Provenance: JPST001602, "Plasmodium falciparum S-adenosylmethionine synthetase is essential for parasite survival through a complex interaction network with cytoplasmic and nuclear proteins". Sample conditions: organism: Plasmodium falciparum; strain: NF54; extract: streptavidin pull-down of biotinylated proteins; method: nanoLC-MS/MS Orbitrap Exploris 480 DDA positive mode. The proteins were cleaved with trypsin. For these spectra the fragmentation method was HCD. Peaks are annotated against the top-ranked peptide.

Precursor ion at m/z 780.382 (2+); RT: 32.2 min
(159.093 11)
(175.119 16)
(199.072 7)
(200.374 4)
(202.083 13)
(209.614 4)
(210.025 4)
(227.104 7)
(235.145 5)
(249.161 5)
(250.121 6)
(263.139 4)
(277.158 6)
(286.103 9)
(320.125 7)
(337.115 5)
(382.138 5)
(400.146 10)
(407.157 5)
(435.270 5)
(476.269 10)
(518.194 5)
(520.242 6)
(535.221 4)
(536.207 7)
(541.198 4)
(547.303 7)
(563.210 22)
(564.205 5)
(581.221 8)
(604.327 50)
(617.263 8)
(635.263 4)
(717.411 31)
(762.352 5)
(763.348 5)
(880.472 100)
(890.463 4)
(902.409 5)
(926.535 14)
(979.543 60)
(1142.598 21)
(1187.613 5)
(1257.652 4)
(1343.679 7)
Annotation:
y1 +R: 175.119
y4 +GIM: 476.269
y5 +A: 547.303
y6 +G: 604.327
y7 +L: 717.411
y8 +Y: 880.472
y9 +V: 979.543
y10 +Y: 1142.598
y12 +SN: 1343.679
b5: 581.221
b2-18: 199.072
b3-18: 286.103
b4-18: 400.146
b5-18: 563.210
internal SN: 202.083
internal YV-28: 235.145
internal YL-28: 249.161
internal YV: 263.139
internal YL: 277.158
Possible identities:
- ESSNYVYLGAGIMR - 99%
Modifications: none
Formula: C68H106N18O22S
Monoisotopic mass: 1558.7450 Da
Matched intensity: 73%
Observed mass: 1558.749 Da
Order taken from the database: E1-S2, S3-N4, G11-M13